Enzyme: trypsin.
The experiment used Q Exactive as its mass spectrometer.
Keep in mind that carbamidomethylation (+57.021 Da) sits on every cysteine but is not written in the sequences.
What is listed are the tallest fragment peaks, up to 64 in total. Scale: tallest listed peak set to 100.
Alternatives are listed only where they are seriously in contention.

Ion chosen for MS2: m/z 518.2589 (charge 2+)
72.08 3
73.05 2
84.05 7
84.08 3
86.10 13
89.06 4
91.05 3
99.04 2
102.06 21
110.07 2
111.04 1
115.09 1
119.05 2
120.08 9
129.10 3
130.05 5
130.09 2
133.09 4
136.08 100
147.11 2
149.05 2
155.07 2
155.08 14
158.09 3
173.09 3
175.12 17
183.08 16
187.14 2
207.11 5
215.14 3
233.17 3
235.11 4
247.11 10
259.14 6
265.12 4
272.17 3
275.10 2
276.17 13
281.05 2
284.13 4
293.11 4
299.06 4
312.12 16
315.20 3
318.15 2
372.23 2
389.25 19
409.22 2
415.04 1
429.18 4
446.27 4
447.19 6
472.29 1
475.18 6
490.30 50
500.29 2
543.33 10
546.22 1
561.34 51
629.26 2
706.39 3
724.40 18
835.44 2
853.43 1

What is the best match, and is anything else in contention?
- [Gln->pyro-Glu]-QAEYATLTR | 0.99

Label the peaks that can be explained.
ion	m/z
imm Y	136.08
y5	561.34
y4	490.30
imm E	102.06
y3	389.25
y6	724.40
y1	175.12
b2	183.08
b3	312.12
a2	155.08
y2	276.17
imm L/I	86.10
y5-H2O	543.33
a1	84.05
a4	447.19
b4	475.18
y2-NH3	259.14
internal YA-CO	207.11
internal EY	293.11
internal EY-CO	265.12
a3	284.13
internal YA	235.11
internal AT	173.09
y6-H2O	706.39
internal TL	215.14
y1-NH3	158.09
y5-H2O 2+	272.17
y3-NH3	372.23
y7-H2O	835.44
internal TL-CO	187.14
internal EY-H2O	275.10
b6-H2O	629.26
b5	546.22
y4-H2O	472.29

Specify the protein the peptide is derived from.
Sterol 24-C-methyltransferase ERG6A (FG02783.1, I1RGC4, Gibberella zeae), residues 74 to 82.

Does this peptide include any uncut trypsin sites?
Missed cleavages: none.

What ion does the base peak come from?
m/z 136.08 corresponds to imm Y, i.e. the immonium ion of tyrosine.

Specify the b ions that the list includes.
b2, b3, b4 and b5.